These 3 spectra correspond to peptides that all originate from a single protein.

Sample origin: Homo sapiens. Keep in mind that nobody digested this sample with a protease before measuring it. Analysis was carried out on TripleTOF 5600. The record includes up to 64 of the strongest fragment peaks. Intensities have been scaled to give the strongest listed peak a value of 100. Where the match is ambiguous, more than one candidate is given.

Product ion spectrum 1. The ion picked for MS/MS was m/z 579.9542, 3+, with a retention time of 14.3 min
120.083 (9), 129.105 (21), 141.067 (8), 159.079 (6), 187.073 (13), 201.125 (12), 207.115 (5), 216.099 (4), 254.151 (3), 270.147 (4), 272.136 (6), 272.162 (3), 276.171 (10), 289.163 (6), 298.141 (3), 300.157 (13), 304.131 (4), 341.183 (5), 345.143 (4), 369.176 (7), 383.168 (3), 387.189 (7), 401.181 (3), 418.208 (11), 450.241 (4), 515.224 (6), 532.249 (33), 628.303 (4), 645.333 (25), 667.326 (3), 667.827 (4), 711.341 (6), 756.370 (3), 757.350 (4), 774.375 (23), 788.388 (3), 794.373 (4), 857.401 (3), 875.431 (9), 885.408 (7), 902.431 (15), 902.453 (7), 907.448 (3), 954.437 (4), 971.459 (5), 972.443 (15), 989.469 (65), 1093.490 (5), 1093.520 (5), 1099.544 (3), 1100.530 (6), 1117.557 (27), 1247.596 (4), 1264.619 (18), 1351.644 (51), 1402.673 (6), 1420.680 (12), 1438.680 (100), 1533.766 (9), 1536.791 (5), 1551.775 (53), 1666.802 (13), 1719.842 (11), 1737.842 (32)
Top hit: ADLSSFKSQELNERN (99%)
Peaks accounted for: 120.083 -> imm(F) | 159.079 -> a2 | 187.073 -> b2 | 201.125 -> internal-LS | 216.099 -> internal-SQ | 272.136 -> y2-NH3 | 272.162 -> a3 | 276.171 -> internal-FK | 289.163 -> y2 | 300.157 -> b3 | 345.143 -> internal-SQE | 369.176 -> b4-H2O | 387.189 -> b4 | 401.181 -> y3-NH3 | 418.208 -> y3 | 515.224 -> y4-NH3 | 532.249 -> y4 | 628.303 -> y5-NH3 | 645.333 -> y5 | 667.326 -> y11-H2O^2 | 667.827 -> y11-NH3^2 | 711.341 -> y12-NH3^2 | 756.370 -> y6-H2O | 757.350 -> y6-NH3 | 774.375 -> y6 | 885.408 -> y7-NH3 | 902.431 -> y7 | 971.459 -> y8-H2O | 972.443 -> y8-NH3 | 989.469 -> y8 | 1093.520 -> b10 | 1099.544 -> y9-H2O | 1100.530 -> y9-NH3 | 1117.557 -> y9 | 1247.596 -> y10-NH3 | 1264.619 -> y10 | 1351.644 -> y11 | 1420.680 -> y12-H2O | 1438.680 -> y12 | 1533.766 -> y13-H2O | 1551.775 -> y13 | 1666.802 -> y14 | 1737.842 -> p

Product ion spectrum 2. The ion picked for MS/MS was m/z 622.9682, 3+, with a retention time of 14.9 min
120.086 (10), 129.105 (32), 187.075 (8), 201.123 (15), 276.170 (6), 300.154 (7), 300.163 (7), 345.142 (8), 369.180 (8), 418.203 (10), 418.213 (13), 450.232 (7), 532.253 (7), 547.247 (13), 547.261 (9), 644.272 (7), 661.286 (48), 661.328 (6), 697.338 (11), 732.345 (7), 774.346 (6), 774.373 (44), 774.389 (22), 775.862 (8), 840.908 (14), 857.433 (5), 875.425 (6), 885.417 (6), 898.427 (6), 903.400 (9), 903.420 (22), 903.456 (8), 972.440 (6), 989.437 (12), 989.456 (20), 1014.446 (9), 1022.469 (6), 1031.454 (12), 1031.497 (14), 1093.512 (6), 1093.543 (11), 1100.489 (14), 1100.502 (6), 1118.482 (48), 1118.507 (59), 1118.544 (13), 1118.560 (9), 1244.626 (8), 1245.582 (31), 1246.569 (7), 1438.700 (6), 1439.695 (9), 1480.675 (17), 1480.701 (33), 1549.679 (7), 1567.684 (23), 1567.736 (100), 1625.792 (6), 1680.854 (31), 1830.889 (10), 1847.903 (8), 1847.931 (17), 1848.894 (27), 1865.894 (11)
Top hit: ADLSSFKSQELNERNE (99%)
Peaks accounted for: 201.123 -> internal-LS | 276.170 -> internal-FK | 300.154 -> b3 | 345.142 -> internal-SQE | 369.180 -> b4-H2O | 418.203 -> y3 | 450.232 -> internal-SSFK | 547.247 -> y4 | 547.261 -> b10^2 | 644.272 -> y5-NH3 | 661.286 -> y5 | 697.338 -> y11^2 | 732.345 -> b7-NH3 | 774.373 -> y6 | 775.862 -> y13-NH3^2 | 840.908 -> y14^2 | 885.417 -> y7-H2O | 898.427 -> y15^2 | 903.420 -> y7 | 1014.446 -> y8-NH3 | 1093.512 -> b10 | 1100.502 -> y9-H2O | 1118.507 -> y9 | 1480.701 -> y12 | 1567.736 -> y13

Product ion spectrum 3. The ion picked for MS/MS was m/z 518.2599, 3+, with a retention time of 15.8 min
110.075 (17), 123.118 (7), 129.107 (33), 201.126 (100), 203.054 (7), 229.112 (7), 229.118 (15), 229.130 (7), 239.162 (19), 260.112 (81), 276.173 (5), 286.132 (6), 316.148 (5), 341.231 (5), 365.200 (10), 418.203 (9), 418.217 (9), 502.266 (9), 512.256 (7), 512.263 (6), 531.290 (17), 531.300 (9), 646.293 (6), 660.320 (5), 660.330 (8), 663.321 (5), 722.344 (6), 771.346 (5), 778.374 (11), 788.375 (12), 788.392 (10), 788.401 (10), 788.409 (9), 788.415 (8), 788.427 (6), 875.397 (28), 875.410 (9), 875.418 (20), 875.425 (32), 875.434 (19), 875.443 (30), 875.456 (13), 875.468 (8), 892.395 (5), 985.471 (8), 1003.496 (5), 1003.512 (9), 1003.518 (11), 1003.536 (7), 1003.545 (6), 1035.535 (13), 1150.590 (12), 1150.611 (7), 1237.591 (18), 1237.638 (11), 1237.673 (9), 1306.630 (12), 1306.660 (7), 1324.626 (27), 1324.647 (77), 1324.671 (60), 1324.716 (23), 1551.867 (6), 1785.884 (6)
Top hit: DLSSFKSQELNER (99%)
Peaks accounted for: 201.126 -> a2 | 229.118 -> b2 | 316.148 -> b3 | 418.203 -> y3 | 502.266 -> y8^2 | 512.256 -> p-H2O^3 | 531.290 -> y4 | 660.330 -> y5 | 788.392 -> y6 | 875.425 -> y7 | 1003.518 -> y8 | 1150.590 -> y9 | 1237.638 -> y10 | 1306.630 -> y11-H2O | 1324.647 -> y11

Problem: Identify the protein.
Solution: Low affinity immunoglobulin epsilon Fc receptor (FCER2, P06734).

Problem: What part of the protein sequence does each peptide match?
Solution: ADLSSFKSQELNERN (118-132), ADLSSFKSQELNERNE (118-133), DLSSFKSQELNER (119-131).

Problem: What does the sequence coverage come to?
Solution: They cover 5% of the protein, 16 of its 321 residues.